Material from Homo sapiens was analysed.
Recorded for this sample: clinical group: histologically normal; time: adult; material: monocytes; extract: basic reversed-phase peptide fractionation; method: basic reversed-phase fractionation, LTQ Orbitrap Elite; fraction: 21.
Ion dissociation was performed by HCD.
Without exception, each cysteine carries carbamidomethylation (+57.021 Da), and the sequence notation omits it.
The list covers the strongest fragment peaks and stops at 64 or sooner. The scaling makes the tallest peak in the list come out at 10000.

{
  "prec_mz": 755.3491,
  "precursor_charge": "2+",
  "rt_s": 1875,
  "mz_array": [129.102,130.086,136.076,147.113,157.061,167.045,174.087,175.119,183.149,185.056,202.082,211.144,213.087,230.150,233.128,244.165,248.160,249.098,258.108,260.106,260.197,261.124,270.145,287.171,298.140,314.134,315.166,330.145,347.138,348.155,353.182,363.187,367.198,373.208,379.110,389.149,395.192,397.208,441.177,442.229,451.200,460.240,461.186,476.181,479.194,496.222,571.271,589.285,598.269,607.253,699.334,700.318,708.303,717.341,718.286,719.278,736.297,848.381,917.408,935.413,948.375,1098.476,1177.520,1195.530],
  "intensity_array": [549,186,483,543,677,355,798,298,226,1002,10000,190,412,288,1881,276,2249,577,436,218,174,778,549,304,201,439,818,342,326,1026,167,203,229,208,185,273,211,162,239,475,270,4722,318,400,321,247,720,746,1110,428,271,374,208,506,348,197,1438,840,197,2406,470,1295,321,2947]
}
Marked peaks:
147.113  y1 +K
248.160  y2 +T
363.187  y3 +D
460.240  y4 +P
589.285  y5 +E
717.341  y6 +Q
848.381  y7 +M
935.413  y8 +S
1098.476  y9 +Y
1195.530  y10 +P
598.269  y10²⁺
202.082  b2 +SN
315.166  b3 +L
129.102  y1-H2O
130.086  y1-NH3
230.150  y2-H2O
442.229  y4-H2O
571.271  y5-H2O
699.334  y6-H2O
700.318  y6-NH3
917.408  y8-H2O
1177.520  y10-H2O
185.056  b2-NH3
298.140  b3-NH3
395.192  b4-NH3
174.087  a2
287.171  a3
183.149  internal LP-CO
211.144  internal LP
213.087  internal PD
233.128  internal PY-CO
258.108  internal QE
260.106  internal MQ
261.124  internal PY
314.134  internal PDT
330.145  internal PYS-H2O
347.138  internal SMQ
348.155  internal PYS
389.149  internal MQE
476.181  internal SMQE
479.194  internal PYSM
607.253  internal PYSMQ
736.297  internal PYSMQE
136.076  imm(Y)
Top candidate: SNLPYSMQEPDTK, 99%
PTMs: none
Molecular formula: C64H100N16O24S
Calculated monoisotopic mass: 1508.6817 Da
Intensity explained: 88%
Species: Homo sapiens
Order taken from the database: S1-N2